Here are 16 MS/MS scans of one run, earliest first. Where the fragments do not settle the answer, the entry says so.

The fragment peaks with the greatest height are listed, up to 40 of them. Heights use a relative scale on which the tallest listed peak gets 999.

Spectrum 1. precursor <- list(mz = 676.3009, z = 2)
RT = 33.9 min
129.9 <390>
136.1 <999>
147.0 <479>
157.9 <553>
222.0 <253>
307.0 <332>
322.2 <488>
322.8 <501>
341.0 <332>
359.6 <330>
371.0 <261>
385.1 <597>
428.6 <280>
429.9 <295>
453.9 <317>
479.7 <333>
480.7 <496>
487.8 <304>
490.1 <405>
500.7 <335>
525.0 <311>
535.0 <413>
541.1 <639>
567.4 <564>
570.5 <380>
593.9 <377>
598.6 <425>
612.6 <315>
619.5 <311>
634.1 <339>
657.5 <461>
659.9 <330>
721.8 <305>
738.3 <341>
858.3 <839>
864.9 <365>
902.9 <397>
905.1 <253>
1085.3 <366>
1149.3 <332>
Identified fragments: none made
Proposed peptides: no reliable match

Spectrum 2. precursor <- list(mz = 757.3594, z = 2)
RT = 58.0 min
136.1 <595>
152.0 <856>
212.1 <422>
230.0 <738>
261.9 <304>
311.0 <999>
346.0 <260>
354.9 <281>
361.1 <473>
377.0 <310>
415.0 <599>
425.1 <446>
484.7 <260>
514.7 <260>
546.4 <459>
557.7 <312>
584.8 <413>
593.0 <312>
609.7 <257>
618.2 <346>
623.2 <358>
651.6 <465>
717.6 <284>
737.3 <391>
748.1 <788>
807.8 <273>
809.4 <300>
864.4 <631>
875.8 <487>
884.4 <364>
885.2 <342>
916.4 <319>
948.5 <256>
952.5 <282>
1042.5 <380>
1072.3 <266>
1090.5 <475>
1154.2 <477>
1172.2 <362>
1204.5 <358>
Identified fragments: 623.2 y5; 864.4 y7; 311.0 b2; 425.1 b3; 948.5 b8; 1072.3 y9-NH3; 748.1 parent-H2O 2+
Proposed peptides:
* YM(+15.99)NPQQLGQYQK (0.45)

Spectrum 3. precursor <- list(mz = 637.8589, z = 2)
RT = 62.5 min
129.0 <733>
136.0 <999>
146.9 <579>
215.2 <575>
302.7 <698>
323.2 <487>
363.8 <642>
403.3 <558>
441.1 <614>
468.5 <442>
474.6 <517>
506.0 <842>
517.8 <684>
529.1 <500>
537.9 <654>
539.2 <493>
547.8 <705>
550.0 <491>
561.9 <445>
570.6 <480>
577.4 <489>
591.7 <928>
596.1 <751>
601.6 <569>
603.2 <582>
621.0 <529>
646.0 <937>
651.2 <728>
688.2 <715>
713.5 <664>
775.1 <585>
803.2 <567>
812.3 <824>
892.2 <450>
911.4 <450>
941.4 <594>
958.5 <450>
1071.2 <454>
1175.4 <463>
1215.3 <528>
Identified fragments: 146.9 y1; 713.5 y7; 812.3 y8; 941.4 y9; 1175.4 y11; 561.9 b5; 1071.2 b10; 129.0 y1-H2O
Proposed peptides:
* VSFEVVQGPKGK (0.70)

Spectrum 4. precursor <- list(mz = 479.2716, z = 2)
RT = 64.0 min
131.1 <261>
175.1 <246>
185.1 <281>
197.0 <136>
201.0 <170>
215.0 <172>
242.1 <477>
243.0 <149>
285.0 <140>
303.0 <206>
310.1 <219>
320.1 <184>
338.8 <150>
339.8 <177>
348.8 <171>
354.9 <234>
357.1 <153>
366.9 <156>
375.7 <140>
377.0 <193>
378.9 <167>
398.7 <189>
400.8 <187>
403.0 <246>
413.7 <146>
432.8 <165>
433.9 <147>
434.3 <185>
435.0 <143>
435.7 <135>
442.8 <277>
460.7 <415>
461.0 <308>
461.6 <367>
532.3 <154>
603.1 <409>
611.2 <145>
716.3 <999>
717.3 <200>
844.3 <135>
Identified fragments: 175.1 y1; 403.0 y3; 532.3 y4; 603.1 y5; 716.3 y6; 844.3 y7; 242.1 b2; 354.9 b3; 717.3 y6 M+1
Proposed peptides:
* LQLAEVER (0.90)
Error: -0.5 ppm
Share of listed intensity explained: 34%
Order not fixed by the main ion series: V6-E7

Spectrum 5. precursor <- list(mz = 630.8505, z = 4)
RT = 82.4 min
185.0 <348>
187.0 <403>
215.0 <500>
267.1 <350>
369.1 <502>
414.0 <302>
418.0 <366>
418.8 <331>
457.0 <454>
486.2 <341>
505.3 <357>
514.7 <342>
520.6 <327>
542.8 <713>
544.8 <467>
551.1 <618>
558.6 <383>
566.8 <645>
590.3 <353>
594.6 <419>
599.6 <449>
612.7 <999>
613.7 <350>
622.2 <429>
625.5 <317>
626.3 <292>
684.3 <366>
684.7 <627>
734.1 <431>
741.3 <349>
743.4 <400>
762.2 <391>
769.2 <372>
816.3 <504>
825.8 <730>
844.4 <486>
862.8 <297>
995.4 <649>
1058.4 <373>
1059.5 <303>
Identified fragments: 684.7 y13 2+; 734.1 y14 2+; 825.8 y16 2+; 551.1 y16 3+; 414.0 b4; 741.3 b7
Proposed peptides:
* DKGIVLDEPSVVAIRQEGGPNAKK (0.90)
Error: +0.8 ppm
Share of listed intensity explained: 17%
Order not fixed by the main ion series: D1-I4, V5-D7, P9-S10, V12-K24

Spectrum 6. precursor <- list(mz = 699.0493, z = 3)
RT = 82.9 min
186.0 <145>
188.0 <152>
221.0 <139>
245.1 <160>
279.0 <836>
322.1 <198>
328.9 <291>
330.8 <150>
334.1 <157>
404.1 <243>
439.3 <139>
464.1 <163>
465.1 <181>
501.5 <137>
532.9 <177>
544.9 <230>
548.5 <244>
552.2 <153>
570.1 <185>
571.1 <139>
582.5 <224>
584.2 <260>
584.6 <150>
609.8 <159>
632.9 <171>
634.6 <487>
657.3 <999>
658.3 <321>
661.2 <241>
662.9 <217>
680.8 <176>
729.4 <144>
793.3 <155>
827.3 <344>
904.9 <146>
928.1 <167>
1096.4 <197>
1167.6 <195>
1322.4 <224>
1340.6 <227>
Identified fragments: 657.3 y6; 827.3 y8; 334.1 y10 3+; 1096.4 b11; 548.5 b11 2+; 634.6 b13 2+; 661.2 b14-H2O 2+; 245.1 y4 2+ or y2-NH3; 465.1 b9 2+ or y9 2+; 584.2 b12 2+ or y12 2+; 1167.6 y12 or b12; 658.3 y6 M+1
Proposed peptides:
* ADSFVAHSLPAATAVPAKVSR (0.45)

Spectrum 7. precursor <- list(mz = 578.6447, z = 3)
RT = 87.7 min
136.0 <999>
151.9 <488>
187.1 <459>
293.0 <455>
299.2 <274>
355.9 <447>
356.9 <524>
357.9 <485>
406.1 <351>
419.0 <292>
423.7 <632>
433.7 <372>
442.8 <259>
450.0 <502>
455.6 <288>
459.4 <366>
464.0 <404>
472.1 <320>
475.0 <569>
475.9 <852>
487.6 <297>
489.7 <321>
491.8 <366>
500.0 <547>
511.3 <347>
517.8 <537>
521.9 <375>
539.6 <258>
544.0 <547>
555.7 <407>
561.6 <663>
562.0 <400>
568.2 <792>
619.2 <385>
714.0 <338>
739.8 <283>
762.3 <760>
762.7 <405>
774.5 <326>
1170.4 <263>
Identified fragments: none made
Proposed peptides: no peptide assigned

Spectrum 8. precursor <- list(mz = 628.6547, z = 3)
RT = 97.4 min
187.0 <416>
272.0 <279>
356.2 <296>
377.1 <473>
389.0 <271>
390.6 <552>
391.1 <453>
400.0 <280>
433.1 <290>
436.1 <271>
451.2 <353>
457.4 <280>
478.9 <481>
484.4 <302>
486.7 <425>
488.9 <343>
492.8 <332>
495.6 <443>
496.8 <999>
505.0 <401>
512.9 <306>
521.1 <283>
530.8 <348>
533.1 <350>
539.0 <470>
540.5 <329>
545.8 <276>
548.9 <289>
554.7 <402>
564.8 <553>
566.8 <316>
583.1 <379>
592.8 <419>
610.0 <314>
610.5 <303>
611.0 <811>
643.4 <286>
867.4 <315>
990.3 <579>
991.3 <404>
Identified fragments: none made
Proposed peptides: unassigned

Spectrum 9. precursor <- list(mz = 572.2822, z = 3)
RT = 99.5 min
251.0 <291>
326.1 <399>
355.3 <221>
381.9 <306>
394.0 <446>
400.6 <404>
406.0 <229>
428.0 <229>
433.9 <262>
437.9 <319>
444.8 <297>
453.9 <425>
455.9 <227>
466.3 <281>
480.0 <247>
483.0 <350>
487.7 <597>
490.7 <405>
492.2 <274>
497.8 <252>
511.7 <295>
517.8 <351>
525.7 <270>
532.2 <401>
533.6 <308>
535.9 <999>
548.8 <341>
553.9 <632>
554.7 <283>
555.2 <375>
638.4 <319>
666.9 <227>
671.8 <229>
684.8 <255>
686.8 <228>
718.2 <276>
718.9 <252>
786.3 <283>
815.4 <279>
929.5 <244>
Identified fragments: none made
Proposed peptides: no peptide assigned

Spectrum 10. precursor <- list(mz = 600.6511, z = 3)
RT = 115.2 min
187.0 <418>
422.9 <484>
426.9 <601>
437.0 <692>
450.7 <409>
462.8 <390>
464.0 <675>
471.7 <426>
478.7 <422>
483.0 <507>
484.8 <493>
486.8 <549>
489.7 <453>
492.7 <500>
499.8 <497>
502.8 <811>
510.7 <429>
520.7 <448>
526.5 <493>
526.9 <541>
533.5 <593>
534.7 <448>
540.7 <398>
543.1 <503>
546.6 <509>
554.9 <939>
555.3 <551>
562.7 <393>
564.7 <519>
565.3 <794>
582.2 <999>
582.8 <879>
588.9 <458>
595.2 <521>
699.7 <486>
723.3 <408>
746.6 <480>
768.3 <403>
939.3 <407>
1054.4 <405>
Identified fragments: none made
Proposed peptides: none found

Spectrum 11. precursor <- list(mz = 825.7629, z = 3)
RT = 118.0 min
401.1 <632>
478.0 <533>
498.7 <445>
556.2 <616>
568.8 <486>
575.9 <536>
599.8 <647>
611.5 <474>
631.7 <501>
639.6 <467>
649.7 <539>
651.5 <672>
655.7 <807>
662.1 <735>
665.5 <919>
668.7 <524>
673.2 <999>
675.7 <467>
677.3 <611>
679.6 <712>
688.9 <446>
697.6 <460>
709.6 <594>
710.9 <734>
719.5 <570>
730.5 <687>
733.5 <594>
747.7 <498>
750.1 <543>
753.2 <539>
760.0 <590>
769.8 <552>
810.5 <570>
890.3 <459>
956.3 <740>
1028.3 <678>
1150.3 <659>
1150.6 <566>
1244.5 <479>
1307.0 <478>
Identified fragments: none made
Proposed peptides: unknown

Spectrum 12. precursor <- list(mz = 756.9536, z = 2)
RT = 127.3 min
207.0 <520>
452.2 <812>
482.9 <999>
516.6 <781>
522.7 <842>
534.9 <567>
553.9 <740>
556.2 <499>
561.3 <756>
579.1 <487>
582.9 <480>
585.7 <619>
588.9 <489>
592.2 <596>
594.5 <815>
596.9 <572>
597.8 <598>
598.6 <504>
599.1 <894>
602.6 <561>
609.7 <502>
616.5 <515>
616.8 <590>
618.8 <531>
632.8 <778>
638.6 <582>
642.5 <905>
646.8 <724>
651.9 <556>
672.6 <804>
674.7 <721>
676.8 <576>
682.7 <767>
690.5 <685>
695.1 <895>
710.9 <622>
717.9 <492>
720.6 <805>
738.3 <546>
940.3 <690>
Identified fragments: none made
Proposed peptides: no confident match

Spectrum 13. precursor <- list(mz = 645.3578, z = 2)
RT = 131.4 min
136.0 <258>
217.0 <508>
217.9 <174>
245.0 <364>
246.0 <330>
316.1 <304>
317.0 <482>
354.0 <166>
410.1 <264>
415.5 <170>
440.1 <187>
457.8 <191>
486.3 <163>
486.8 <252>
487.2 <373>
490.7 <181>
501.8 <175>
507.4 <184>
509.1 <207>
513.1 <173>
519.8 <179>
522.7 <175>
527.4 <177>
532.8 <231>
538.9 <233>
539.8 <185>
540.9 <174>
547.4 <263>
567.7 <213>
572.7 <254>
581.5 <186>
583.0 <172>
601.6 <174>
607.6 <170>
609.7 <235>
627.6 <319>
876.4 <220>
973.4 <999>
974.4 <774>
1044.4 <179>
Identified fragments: none made
Proposed peptides: no peptide assigned

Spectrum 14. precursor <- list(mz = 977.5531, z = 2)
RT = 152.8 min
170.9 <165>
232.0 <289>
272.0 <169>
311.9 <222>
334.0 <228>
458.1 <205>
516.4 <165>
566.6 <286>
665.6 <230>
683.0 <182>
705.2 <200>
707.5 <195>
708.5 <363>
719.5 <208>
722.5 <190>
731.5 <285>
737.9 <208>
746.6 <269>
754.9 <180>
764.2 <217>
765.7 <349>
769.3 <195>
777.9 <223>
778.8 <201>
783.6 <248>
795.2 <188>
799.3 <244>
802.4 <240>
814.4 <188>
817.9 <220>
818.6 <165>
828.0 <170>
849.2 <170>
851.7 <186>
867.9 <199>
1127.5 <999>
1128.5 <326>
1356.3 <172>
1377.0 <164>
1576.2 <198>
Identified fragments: 516.4 a5
Proposed peptides:
* LPFDAVRGDIARALAAAAR (0.20)
* RIVLASRPEGAVTPANFR (0.20)
More than one sequence is compatible with the scan.

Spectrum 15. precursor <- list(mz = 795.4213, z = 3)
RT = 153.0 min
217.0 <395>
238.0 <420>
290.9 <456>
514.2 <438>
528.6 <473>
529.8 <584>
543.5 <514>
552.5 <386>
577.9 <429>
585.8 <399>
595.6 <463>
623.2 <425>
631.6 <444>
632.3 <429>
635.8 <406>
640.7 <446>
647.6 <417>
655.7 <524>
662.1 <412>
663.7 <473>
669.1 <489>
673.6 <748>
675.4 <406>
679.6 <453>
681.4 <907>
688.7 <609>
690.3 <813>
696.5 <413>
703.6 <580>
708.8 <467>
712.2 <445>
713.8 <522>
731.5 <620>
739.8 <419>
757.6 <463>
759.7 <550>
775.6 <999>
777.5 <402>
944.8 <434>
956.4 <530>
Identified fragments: none made
Proposed peptides: unidentified

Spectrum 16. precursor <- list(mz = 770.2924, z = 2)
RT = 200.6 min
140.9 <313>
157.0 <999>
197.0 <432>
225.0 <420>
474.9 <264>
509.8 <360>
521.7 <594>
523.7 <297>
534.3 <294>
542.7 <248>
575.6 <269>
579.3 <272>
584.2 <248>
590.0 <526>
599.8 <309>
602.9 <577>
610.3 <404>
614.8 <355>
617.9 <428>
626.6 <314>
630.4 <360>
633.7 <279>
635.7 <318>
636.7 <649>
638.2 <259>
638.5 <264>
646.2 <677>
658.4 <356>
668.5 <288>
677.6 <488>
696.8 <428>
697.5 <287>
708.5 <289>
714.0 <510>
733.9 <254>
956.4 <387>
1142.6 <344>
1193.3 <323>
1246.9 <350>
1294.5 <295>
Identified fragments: none made
Proposed peptides: unassigned

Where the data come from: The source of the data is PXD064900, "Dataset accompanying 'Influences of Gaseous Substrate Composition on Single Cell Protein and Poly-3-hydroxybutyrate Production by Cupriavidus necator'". This one is from Cupriavidus necator H16. Cupriavidus necator was grown in bioreactors on different H2:CO2 gas ratios (1:1, 3:1, 8:1) to study single cell protein and PHB production. Cell pellets were sampled on days 0, 1 and 7 for label-free proteomics to compare protein expression across gas ratios and time. Sample conditions: strain: H16 (ATCC 17699); material: cell pellet; medium: defined minimal medium DSM 55 modified. Proteolysis was carried out with trypsin. The mass spectrometer used for acquisition was Orbitrap Fusion Lumos. Fragments were measured at unit resolution, so match them within 0.5 m/z.